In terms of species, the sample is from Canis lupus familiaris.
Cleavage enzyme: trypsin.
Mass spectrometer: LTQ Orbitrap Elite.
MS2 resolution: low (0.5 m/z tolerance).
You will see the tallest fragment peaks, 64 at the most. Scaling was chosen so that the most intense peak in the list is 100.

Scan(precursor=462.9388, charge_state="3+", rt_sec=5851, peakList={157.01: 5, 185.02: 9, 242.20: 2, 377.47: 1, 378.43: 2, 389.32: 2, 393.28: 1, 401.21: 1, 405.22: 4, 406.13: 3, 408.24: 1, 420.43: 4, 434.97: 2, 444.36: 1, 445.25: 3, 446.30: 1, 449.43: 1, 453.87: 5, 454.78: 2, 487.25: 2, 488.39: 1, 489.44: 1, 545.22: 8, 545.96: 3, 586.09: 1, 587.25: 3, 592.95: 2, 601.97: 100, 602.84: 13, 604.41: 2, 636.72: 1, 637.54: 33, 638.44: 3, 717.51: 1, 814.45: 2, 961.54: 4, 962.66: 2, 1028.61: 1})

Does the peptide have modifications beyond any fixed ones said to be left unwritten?
No.

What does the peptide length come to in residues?
It has 12 residues.

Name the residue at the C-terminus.
K = lysine.

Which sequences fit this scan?
LAIKFPDDQIVK (firm)

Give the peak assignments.
157.01 -> a2; 185.02 -> b2; 545.22 -> y9(2+); 592.95 -> y10-H2O(2+); 601.97 -> y10(2+); 637.54 -> y11(2+); 814.45 -> y7; 961.54 -> y8; 962.66 -> y8 iso1

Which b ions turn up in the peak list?
b2.

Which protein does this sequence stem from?
ATP-dependent 6-phosphofructokinase (PFKP, A0A8P0SB20), residues 424 to 435; it is shared, with other genes numbering 19.

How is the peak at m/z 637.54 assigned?
The ion y11(2+) gives the peak at m/z 637.54; it corresponds to the last 11 residues (AIKFPDDQIVK), charge 2+.

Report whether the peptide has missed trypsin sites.
1 altogether: after K4.